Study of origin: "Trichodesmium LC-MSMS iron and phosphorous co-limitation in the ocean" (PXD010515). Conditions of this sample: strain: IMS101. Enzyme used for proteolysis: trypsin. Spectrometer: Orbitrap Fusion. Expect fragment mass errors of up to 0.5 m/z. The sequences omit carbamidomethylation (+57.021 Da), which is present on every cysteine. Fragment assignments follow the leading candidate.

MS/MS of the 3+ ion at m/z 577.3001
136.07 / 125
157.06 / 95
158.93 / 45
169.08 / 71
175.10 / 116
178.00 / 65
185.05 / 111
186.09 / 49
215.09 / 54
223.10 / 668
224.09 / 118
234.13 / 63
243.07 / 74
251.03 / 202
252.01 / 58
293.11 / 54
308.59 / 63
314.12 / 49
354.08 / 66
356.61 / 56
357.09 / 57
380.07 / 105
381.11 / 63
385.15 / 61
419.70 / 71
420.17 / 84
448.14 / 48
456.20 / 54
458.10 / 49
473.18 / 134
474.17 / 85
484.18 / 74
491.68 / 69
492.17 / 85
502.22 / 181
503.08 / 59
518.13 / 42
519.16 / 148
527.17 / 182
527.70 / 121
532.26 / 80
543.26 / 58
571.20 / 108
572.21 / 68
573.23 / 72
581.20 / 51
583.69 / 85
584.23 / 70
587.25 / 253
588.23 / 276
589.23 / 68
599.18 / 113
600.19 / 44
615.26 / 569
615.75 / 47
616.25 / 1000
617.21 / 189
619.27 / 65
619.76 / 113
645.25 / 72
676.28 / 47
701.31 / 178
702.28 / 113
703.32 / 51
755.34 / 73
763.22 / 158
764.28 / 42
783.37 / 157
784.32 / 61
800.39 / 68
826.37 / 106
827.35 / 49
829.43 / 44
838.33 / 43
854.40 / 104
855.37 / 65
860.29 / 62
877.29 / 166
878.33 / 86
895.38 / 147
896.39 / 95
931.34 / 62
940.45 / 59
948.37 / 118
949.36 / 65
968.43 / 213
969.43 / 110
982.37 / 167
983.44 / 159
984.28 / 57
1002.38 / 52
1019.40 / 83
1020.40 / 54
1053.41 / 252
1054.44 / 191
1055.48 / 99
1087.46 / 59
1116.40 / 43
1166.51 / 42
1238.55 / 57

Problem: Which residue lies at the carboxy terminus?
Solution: R = arginine.

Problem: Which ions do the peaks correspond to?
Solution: 175.10: y1 +R; 473.18: y4 +QLG; 588.23: y5 +D; 701.31: y6 +L; 838.33: y7 +H; 895.38: y8 +G; 448.14: y8(2+); 982.37: y9 +S; 492.17: y9(2+); 1053.41: y10 +A; 527.17: y10(2+); 1166.51: y11 +I; 583.69: y11(2+); 619.76: y12(2+) +A; 251.03: b2 +SY; 380.07: b3 +E; 157.06: y1-H2O; 456.20: y4-NH3; 223.10: a2; 136.07: immonium Y; 589.23: y5 13C; 896.39: y8 13C; 1054.44: y10 13C

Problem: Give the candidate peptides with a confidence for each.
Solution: SYEIAIASGHLDQLGR
Estimated probability: 0.99

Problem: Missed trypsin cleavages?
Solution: The peptide contains none.

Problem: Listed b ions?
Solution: b2 and b3.

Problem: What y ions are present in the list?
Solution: y1, y4, y5, y6, y7, y8, y9, y10, y11 and y12.

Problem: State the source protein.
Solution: 3-dehydroquinate synthase (aroB, Q10V03), residues 12 to 27.